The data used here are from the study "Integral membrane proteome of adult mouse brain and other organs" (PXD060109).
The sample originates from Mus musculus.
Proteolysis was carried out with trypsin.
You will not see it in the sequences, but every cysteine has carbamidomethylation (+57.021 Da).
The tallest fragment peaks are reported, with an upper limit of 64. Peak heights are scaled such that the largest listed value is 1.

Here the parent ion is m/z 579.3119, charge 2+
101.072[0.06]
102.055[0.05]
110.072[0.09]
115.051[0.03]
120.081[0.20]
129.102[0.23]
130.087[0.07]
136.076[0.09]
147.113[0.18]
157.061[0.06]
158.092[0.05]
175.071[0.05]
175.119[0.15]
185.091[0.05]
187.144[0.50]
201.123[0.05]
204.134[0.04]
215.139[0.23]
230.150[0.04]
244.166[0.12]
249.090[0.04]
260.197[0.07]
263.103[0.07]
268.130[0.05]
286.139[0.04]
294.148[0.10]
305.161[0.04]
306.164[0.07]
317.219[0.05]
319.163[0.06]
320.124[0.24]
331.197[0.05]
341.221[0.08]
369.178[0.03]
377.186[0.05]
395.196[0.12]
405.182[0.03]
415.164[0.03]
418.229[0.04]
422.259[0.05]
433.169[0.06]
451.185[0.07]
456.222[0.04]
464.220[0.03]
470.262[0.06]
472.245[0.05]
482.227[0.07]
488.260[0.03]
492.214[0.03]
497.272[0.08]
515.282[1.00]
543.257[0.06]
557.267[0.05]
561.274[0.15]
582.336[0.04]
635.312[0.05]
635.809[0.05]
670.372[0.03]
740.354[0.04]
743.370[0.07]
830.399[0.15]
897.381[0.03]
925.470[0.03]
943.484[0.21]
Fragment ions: 110.07 = H immonium | 129.10 = y(1)-H2O+ | 130.09 = y(1)-NH3+ | 147.11 = y(1)+ | 187.14 = a(2)+ | 204.13 = y(2)+ | 215.14 = b(2)+ | 319.16 = y(3)+ | 456.22 = y(4)+ | 472.25 = y(9)++ | 557.27 = y(5)+ | 743.37 = y(7)+ | 830.40 = y(8)+ | 925.47 = y(9)-H2O+ | 943.48 = y(9)+
Top candidate: TILSSVTHN[Deamidated]GK
Probability correct: 99%
Molecular formula: C49H84N14O18
Explained intensity: 33%